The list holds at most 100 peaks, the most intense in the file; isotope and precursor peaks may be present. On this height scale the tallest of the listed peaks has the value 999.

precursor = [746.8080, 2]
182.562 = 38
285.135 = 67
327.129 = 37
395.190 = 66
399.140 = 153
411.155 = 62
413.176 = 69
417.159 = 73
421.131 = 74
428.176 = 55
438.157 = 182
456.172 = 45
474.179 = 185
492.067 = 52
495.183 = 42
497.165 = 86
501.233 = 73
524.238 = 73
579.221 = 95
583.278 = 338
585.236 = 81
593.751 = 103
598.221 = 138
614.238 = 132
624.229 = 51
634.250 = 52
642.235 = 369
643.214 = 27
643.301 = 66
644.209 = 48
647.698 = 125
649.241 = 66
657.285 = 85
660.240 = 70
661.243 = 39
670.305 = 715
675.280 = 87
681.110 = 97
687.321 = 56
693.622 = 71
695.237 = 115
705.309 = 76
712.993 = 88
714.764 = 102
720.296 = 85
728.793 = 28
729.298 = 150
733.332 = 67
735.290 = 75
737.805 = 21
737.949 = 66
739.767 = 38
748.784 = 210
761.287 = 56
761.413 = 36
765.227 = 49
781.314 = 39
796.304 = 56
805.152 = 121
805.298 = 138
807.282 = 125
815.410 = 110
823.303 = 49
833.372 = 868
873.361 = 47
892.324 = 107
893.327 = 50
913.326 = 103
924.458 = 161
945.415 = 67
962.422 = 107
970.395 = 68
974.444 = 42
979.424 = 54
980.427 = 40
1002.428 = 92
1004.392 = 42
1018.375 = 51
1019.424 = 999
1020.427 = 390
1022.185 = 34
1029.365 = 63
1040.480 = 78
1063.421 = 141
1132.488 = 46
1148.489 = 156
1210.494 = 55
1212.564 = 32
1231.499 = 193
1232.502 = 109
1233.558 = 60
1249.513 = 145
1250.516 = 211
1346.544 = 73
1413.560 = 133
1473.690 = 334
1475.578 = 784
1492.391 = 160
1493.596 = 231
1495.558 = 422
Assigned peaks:
413.176  y3 +EHQ
583.278  y5 +GL
670.305  y6 +S
833.372  y7 +Y
962.422  y8 +E
1019.424  y9 +G
1148.489  y10 +E
1249.513  y11 +T
474.179  b4
660.240  b6 +GE
823.303  b7 +Y
1346.544  b12
1002.428  y9-17
1231.499  y11-18
327.129  b3-18
456.172  b4-18
642.235  b6-18
643.214  b6-17
805.298  b7-18
892.324  b8-18
1063.421  b10-17
737.805  precursor-18^2
417.159  internal-TEGE
661.243  b6 M+1
893.327  b8-18 M+1
1020.427  y9 M+1
1232.502  y11-18 M+1
1250.516  y11 M+1
Suggested sequence: ENTEGEYSGLEHQ (99%)
PTMs: none
Precursor error: -6.7 ppm
Organism: Periconia digitata
Neutral mass: 1491.601 Da

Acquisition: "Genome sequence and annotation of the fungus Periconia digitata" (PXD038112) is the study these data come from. The sample was prepared from Periconia digitata. Recorded for this sample: strain: Y3 (CNCM I-4278); material: mycelium. Proteolysis was carried out with trypsin. Acquisition was done on timsTOF Pro.